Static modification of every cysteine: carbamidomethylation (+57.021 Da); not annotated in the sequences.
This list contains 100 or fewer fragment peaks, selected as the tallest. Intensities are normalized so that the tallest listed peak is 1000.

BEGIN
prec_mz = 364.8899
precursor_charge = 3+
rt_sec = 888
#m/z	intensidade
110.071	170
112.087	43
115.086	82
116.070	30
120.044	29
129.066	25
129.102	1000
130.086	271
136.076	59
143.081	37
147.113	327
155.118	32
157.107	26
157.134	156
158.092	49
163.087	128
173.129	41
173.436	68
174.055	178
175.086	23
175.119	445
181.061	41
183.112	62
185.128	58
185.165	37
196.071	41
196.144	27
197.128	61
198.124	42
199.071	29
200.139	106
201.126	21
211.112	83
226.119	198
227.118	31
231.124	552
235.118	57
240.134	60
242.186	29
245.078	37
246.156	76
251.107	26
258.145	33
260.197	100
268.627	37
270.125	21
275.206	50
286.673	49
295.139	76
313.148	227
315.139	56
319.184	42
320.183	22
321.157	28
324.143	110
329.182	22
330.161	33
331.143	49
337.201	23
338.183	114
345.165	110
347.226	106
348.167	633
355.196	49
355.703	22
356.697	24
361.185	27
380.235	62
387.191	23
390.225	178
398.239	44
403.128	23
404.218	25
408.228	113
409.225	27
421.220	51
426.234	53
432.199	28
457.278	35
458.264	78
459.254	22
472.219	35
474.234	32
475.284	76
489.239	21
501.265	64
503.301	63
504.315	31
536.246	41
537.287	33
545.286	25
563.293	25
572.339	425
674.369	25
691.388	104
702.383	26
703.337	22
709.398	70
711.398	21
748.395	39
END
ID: LAAKHPQSIK - 99%
Mods: none
Precursor error: +2.5 ppm
Share of listed intensity explained: 40%
Cleavages seen: 7 of 9
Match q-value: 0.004
Source protein: 2-hydroxyglutaryl-CoA dehydratase D-component (hgdB, D5RC19)
Taxon: Fusobacterium nucleatum
Fragment annotation: y1 (147.113); y2 (260.197); y3 (347.226); y4 (475.284); y5 (572.339); y5++ (286.673); y6 (709.398); b2 (185.128); y1-H2O (129.102); y1-NH3 (130.086); y2-H2O (242.186); y4-H2O (457.278); y4-NH3 (458.264); y6-H2O (691.388); b8-H2O++ (408.228); a2 (157.134); int. PQS-H2O (295.139); int. PQS (313.148); int. QSI (329.182); int. PQSI (426.234); immonium H (110.071)

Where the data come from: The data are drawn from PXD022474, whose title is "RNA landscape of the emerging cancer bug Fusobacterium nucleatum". Derived from Fusobacterium nucleatum subsp. nucleatum ATCC 23726. Proteins alkylated, acetone precipitated and trypsin digested; peptides desalted and analysed by nano LC-MS/MS on an Orbitrap Fusion with PicoView ion source. Recorded for this sample: strain: ATCC 23726. Digestion: trypsin. These are HCD spectra acquired on Orbitrap Fusion.